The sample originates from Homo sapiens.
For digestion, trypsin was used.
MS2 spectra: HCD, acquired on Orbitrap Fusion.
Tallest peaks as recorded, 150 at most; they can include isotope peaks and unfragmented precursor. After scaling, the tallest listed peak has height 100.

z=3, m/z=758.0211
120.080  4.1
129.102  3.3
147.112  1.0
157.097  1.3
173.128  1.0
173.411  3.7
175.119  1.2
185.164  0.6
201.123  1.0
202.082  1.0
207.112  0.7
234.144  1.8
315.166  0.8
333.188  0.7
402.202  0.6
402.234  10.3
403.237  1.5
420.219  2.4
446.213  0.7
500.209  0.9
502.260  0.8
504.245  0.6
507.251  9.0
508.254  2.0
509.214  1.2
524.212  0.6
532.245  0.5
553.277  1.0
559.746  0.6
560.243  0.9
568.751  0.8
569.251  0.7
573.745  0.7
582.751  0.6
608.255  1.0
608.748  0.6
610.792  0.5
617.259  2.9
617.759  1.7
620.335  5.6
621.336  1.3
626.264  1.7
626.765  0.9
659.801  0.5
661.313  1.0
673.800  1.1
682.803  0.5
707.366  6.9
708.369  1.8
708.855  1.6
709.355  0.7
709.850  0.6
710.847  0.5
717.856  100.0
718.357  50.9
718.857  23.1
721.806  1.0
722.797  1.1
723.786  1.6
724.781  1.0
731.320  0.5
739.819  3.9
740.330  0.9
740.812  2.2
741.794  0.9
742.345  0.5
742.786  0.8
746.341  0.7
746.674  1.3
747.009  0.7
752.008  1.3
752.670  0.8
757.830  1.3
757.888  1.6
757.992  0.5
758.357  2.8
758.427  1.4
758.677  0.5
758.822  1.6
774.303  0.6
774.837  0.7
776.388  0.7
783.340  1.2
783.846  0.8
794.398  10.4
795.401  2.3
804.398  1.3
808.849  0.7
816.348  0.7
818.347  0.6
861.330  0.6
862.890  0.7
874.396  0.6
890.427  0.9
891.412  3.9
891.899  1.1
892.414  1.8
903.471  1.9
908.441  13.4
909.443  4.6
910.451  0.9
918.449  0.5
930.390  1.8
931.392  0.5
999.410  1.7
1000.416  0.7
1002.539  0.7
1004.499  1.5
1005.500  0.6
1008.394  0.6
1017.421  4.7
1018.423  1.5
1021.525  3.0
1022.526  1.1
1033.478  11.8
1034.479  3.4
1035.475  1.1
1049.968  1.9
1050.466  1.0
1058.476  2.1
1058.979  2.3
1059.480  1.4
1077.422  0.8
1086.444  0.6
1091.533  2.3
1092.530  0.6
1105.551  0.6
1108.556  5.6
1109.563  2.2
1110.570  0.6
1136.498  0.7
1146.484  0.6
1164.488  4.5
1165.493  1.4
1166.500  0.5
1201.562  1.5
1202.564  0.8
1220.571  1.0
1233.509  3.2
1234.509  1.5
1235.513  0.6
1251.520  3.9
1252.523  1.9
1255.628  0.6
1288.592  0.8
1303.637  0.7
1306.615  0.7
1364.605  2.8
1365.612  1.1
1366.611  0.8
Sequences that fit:
* GVSGDRDENSFSLNSSISSSAR, 99%
Modified residues: none
Chemical formula: C90H146N30O39
Explained intensity: 38%
Source protein: Microtubule-associated protein 2 (MAP2, P11137)
Location: 1553-1574
Neutral mass: 2271.041 Da
Residues the ladder does not order: G1-V2, S3-E8, S20-A21
Identified fragments:
175.119 y1
333.188 y3
420.219 y4
507.251 y5
620.335 y6
707.366 y7
794.398 y8
908.441 y9
1021.525 y10
1108.556 y11
1255.628 y12
1058.476 y20^2
157.097 b2
816.348 b8
930.390 b9
1017.421 b10
509.214 b10^2
1164.488 b11
582.751 b11^2
1251.520 b12
626.264 b12^2
1364.605 b13
682.803 b13^2
783.340 b15^2
776.388 y8-H2O
890.427 y9-H2O
891.412 y9-NH3
446.213 y9-NH3^2
1004.499 y10-NH3
502.260 y10-H2O^2
1091.533 y11-NH3
1049.968 y20-NH3^2
999.410 b10-H2O
500.209 b10-H2O^2
1146.484 b11-H2O
573.745 b11-H2O^2
1233.509 b12-H2O
617.259 b12-H2O^2
673.800 b13-H2O^2
731.320 b14-NH3^2
774.837 b15-NH3^2
818.347 b16-NH3^2
874.396 b17-H2O^2
129.102 a2
1136.498 a11
752.008 p-H2O^3
173.128 internal-SL-CO
201.123 internal-SL
202.082 internal-NS
315.166 internal-SLN
120.080 immonium F
508.254 y5+i
617.759 b12-H2O^2+i
621.336 y6+i
626.765 b12^2+i
708.369 y7+i
783.846 b15^2+i
795.401 y8+i
892.414 y9-NH3+i
909.443 y9+i
910.451 y9+2i
931.392 b9+i
1000.416 b10-H2O+i
1005.500 y10-NH3+i
1018.423 b10+i
1022.526 y10+i
1050.466 y20-NH3^2+i
1058.979 y20^2+i
1059.480 y20^2+2i
1092.530 y11-NH3+i
1109.563 y11+i
1110.570 y11+2i
1165.493 b11+i
1166.500 b11+2i
1234.509 b12-H2O+i
1235.513 b12-H2O+2i
1252.523 b12+i
1365.612 b13+i
1366.611 b13+2i